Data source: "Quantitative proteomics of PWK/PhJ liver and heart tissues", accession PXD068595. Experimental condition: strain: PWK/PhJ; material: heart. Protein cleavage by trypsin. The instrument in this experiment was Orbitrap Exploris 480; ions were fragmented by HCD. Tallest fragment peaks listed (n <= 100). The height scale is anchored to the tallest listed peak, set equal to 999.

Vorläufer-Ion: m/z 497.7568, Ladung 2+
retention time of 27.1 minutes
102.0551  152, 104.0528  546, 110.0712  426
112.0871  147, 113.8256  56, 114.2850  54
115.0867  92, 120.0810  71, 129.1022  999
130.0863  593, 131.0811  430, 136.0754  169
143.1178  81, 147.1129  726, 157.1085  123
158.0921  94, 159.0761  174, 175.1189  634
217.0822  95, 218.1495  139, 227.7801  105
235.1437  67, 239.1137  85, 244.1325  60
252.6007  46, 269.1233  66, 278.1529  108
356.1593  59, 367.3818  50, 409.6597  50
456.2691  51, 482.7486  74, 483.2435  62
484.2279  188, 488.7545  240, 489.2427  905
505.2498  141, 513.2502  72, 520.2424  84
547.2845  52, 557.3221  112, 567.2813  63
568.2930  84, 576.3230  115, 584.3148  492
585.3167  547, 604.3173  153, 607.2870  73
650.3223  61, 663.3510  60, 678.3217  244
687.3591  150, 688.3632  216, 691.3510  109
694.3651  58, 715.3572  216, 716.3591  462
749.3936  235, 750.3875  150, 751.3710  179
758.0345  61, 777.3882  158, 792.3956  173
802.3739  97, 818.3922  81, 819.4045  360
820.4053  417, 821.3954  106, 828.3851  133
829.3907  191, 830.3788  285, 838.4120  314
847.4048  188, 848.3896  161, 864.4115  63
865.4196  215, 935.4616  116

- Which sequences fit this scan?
  RSGFGVSER 99%

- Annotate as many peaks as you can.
  489.2427: parent-17(2+), 175.1189: y1, 820.4053: b8, 838.4120: y8, 488.7545: parent-18(2+), 751.3710: y7, 792.3956: a8, 604.3173: b6, 102.0551: immonium E, 112.0871: immonium R-17, 505.2498: b5, 157.1085: y1-18, 576.3230: a6, 691.3510: b7, 802.3739: b8-18, 158.0921: y1-17, 120.0810: immonium F, 694.3651: y6, 547.2845: y5

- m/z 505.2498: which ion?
  What appears at m/z 505.2498 is b5, namely the first 5 residues (RSGFG), charge 1+.